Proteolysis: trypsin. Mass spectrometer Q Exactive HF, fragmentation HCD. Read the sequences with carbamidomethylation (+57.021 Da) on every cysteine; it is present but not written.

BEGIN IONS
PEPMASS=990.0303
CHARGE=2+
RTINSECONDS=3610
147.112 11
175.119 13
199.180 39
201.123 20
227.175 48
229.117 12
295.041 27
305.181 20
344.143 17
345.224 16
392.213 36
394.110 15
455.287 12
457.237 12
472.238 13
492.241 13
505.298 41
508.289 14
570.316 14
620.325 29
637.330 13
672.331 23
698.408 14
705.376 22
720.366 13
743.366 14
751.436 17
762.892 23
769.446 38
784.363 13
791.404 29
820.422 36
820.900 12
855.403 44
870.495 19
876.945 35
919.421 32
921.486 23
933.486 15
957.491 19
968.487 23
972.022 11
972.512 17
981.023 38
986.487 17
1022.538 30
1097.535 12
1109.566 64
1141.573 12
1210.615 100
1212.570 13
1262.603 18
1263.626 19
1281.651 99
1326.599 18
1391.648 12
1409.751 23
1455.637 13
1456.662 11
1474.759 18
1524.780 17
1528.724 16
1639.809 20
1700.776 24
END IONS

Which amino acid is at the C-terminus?
That is lysine (K).

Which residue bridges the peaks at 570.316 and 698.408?
Gap 128.092: lysine (K), residue mass 128.095.

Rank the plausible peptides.
LLLDDKATSTTSLDLSGTK (prob. 99%)

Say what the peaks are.
147.112  y1
199.180  a2
201.123  int SL
227.175  b2
229.117  int LD
305.181  y3
344.143  int LDD
392.213  y4
455.287  b4
472.238  int LDDK
505.298  y5
570.316  b5
620.325  y6
698.408  b6
705.376  y14^2
751.436  b7-H2O
762.892  y15^2
769.446  b7
870.495  b8
876.945  y17^2
921.486  y9
933.486  y18^2
981.023  precursor-H2O^2
1022.538  y10
1109.566  y11
1210.615  y12
1263.626  y13-H2O
1281.651  y13
1409.751  y14
1474.759  b14
1524.780  y15
1639.809  y16